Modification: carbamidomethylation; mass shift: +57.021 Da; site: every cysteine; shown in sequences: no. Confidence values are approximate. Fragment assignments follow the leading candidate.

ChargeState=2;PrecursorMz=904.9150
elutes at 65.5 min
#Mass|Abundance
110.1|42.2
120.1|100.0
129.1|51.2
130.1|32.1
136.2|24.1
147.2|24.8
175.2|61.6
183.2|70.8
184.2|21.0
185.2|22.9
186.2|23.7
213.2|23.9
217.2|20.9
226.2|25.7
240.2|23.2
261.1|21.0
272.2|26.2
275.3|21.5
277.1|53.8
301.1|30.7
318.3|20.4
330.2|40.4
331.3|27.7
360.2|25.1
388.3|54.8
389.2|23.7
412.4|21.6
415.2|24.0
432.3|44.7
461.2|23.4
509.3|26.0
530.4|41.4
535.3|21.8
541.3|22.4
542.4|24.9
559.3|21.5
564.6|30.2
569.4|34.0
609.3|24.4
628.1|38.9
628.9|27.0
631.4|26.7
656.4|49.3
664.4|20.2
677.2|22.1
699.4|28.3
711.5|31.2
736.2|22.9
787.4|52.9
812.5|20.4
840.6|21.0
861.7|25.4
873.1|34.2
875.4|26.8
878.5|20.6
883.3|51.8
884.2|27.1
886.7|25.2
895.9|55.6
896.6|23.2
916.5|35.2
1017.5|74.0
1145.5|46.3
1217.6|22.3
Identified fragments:
110.1  H immonium
120.1  F immonium
136.2  Y immonium
175.2  y1
275.3  b2
360.2  a3
388.3  b3
415.2  y4-NH3
432.3  y4
509.3  y9++
535.3  b4
569.4  y5
656.4  y6
664.4  b5
711.5  y12++
787.4  y7
840.6  y14-H2O++
875.4  b7-H2O
895.9  prec-H2O++
916.5  y8
1017.5  y9
1145.5  y10
Plausible peptides: {"[-17.0265]-QYLFEQTEMSHGTVR": "99%"}
Modified residues: cyclisation to pyroglutamate on the N-terminus
Calculated monoisotopic mass: 1807.8199 Da
Precursor error: -2.5 ppm
Intensity explained: 42%
Measured neutral mass: 1807.815 Da
Stretches of unproven order: Q1-Y2, G12-V14

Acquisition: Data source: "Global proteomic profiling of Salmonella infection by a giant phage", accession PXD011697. The protease here was trypsin. Recorded on Orbitrap Fusion Lumos. Expect fragment mass errors of up to 0.5 m/z.